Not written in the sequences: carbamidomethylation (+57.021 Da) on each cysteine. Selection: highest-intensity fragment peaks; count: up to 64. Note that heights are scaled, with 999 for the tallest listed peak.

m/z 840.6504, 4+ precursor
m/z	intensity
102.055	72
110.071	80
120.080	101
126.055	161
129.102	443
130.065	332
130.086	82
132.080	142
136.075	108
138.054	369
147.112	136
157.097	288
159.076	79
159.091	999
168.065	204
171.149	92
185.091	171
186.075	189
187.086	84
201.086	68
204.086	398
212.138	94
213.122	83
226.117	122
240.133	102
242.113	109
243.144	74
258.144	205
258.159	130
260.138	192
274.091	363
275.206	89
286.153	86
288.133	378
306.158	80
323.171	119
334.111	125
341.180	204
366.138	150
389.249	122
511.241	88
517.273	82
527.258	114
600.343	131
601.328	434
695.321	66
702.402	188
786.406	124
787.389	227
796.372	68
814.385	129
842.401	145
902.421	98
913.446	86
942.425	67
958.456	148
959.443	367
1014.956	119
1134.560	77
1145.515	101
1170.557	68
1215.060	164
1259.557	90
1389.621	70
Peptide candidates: {"VGTTWTWVGTNKPLTEEAENWGDGEPN[Deamidated]NKK": "moderate", "VGTTWTWVGTNKPLTEEAENWGDGEPNN[Deamidated]KK": "very weak"}
Too few site-determining ions to place the modification firmly.
Protein: Selectin L (SELL, F7E0Z9) | Residues: 94-123 | Organism: Equus caballus | Neutral mass: 3358.572 Da
Ion assignments (best match):
  159.09 imm W
  129.10 a_2
  601.33 y_5
  288.13 TW internal
  959.44 y_9
  157.10 b_2
  787.39 y_7
  258.14 b_3
  341.18 b_4-H2O
  260.14 TW-CO internal
  1215.06 y_22^2
  147.11 y_1
  258.16 WV-CO internal
  814.39 b_7-H2O
  389.25 y_3
  1014.96 y_18^2
  527.26 b_5-H2O
  240.13 b_3-H2O
  1145.52 y_10
  902.42 y_8
  1259.56 y_11
  275.21 y_2
  286.15 WV internal
  913.45 b_8-H2O
  130.09 y_1-NH3
  159.08 GT internal
  243.14 NK internal
  102.06 imm E
  201.09 EA internal

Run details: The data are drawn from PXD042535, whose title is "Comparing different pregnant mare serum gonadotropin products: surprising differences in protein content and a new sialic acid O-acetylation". Material from Equus caballus was analysed. Sample conditions: material: pregnant mare serum gonadotropin product; product: company A. Peptides were produced with trypsin as the protease. The mass spectrometer was Q Exactive.